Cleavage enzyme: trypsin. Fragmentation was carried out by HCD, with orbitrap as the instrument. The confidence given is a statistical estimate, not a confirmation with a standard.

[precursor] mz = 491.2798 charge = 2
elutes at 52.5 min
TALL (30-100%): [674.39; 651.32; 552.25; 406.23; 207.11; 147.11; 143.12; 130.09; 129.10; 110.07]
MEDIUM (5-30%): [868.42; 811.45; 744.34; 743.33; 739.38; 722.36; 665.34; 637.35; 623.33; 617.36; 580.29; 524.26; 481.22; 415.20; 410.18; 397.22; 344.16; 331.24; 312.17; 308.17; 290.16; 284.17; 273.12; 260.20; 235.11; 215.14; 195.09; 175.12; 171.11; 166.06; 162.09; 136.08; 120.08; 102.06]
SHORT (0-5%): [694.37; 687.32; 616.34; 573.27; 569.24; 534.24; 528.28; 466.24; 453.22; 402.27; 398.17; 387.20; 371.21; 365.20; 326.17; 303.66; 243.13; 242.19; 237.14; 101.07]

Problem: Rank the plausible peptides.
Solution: AVHGTNAALK, probability 99%

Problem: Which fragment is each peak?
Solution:
* 147.11 = y1
* 260.20 = y2
* 331.24 = y3
* 402.27 = y4
* 617.36 = y6
* 674.39 = y7
* 811.45 = y8
* 406.23 = y8++
* 171.11 = b2
* 308.17 = b3
* 365.20 = b4
* 466.24 = b5
* 580.29 = b6
* 651.32 = b7
* 326.17 = b7++
* 722.36 = b8
* 129.10 = y1-H2O
* 130.09 = y1-NH3
* 242.19 = y2-H2O
* 397.22 = y8-H2O++
* 290.16 = b3-H2O
* 143.12 = a2
* 694.37 = a8
* 195.09 = int(HG)
* 237.14 = int(VH)
* 273.12 = int(GTN)
* 344.16 = int(GTNA)
* 410.18 = int(HGTN)
* 110.07 = imm(H)

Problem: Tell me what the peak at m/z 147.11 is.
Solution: Peak at m/z 147.11, assigned y1: the last residue (K), charge 1+.